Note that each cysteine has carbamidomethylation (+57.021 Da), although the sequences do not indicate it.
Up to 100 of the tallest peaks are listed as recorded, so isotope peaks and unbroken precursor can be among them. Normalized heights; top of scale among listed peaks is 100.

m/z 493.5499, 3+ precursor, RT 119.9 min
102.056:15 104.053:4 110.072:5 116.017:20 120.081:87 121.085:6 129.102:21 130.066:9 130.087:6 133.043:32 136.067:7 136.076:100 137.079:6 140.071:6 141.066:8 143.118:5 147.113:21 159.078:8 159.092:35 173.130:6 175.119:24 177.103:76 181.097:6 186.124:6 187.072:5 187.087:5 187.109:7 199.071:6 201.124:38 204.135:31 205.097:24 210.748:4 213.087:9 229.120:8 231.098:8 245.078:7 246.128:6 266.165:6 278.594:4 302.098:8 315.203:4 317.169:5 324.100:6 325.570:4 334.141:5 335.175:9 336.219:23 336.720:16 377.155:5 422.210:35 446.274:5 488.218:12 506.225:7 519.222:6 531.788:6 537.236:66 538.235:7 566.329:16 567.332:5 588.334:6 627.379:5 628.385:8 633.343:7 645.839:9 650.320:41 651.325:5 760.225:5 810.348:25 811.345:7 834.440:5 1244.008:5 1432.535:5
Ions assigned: imm. Y = 136.076 | imm. F = 120.081 | a(2) = 177.103 | y(5) = 537.236 | y(6) = 650.320 | internal ID-28 = 201.124 | y(4) = 422.210 | imm. C(cam) = 133.043 | y(2) = 204.135 | y(7) = 810.348 | b(2) = 205.097 | y(1)-18 = 129.102 | y(1) = 147.113 | imm. E = 102.056 | b(5)-18 = 488.218 | y(3) = 335.175 | internal ET-18 = 213.087 | internal ET = 231.098 | internal ID = 229.120 | y(2)-17 = 187.109 | y(7) iso1 = 811.345 | y(5) iso1 = 538.235 | b(5) = 506.225 | imm. F iso1 = 121.085 | y(1)-17 = 130.087 | y(2)-18 = 186.124 | imm. Y iso1 = 137.079 | y(5)-18 = 519.222 | internal YC = 324.100 | b(3) = 334.141 | b(2)-18 = 187.087 | y(6) iso1 = 651.325 | imm. M = 104.053
Sequence: GFETAYCIDSMGK
Reliability: almost certain
Next best: n/a
Molecular formula: C63H95N15O22S2
Calculated mass: 1477.6218 Da
Matched intensity: 69%
Species: Homo sapiens
Precursor neutral mass: 1477.628 Da

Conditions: Derived from Homo sapiens. Sample details: material: colorectal tissue, microdissected cells (FFPE); clinical group: adenoma. Proteins were proteolysed with trypsin. MS2 fragmentation method: HCD.